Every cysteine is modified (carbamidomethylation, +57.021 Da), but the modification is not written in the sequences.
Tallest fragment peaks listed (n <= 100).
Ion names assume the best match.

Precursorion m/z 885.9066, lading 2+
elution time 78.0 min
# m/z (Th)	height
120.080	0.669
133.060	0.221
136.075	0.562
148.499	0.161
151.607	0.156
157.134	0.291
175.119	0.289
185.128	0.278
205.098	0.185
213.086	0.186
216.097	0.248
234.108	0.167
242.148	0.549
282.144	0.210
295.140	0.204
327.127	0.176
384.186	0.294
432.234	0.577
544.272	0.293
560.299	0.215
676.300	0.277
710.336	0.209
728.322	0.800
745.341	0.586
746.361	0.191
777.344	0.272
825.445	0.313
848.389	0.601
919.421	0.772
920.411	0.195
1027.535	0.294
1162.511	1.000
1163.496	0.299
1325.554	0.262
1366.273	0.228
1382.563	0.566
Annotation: 175.119 (y1), 432.234 (y3), 676.300 (y5), 777.344 (y6), 848.389 (y7), 919.421 (y8), 1162.511 (y10), 1325.554 (y11), 185.128 (b2), 242.148 (b3), 157.134 (a2), 205.098 (internal-GF), 120.080 (immonium F), 136.075 (immonium Y)
Assignment: IAGFGYNEAATEDAWR
Probability correct: 99%
Lower-ranked matches: none
Elemental formula: C79H111N21O26
Measured neutral mass: 1769.799 Da
Order taken from the database: I1-A2, F4-G5, N7-E8, E12-D13, A14-W15

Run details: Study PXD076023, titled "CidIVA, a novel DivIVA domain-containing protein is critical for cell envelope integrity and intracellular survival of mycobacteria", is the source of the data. The study examines the function of DivIVA-domain proteins of Mycobacterium smegmatis, here the interaction partners of Msm5083 in lipid biogenesis. Anti-FLAG immunoprecipitates from a strain expressing 3XFLAG-tagged Msm5083 and from a control strain carrying the empty 3XFLAG vector, both grown 12 h, were compared in four biological replicates each. Experimental condition: organism: Mycobacterium smegmatis; material: cell lysate immunoprecipitate; treatment: anti-FLAG pull-down; time: 12 h growth. Protein digestion was performed with trypsin. Fragment spectra were generated by HCD and measured on orbitrap.